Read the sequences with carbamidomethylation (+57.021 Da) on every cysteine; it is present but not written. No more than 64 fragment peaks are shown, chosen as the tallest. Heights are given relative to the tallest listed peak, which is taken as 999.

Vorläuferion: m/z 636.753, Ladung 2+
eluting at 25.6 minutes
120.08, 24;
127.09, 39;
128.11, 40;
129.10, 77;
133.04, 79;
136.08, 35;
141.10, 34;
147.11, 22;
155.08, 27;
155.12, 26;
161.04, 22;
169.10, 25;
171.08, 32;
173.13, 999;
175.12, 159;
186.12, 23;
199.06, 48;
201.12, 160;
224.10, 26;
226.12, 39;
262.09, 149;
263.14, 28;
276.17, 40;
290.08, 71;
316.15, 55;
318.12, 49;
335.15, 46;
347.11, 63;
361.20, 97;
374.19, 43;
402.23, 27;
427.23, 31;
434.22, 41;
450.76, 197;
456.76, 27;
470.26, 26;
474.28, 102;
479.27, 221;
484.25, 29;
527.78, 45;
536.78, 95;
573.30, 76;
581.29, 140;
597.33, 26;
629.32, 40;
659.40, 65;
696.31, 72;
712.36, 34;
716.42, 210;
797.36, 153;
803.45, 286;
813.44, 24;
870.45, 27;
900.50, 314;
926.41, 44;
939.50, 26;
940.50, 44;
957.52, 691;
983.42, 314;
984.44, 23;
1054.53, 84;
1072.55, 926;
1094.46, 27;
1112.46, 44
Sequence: CEGETDFVCR 99%
Mods: only the fixed ones
Monoisotopic mass: 1271.4911 Da
Backbone bonds with an ion: 9 of 9
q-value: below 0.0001
Source protein: Plasminogen (Plg, P20918)
Neutral mass: 1271.491 Da
Order taken from the database: none
Peak identities: y1 +R 175.12; y2 +C 335.15; y3 +V 434.22; y4 +F 581.29; y5 +D 696.31; y6 +T 797.36; y7 +E 926.41; y8 +G 983.42; y9 +E 1112.46; b2 +CE 290.08; b3 +G 347.11; y2-NH3 318.12; y9-H2O 1094.46; a1 133.04; a2 262.09; immonium F 120.08

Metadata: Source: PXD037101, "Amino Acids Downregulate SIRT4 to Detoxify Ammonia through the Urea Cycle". The specimen is from Mus musculus. Conditions of this sample: material: liver; extract: carbamyl-lysine peptide immunoenrichment. Protein cleavage by trypsin. The fragmentation method was HCD, and the measurements were made on Orbitrap Fusion Lumos.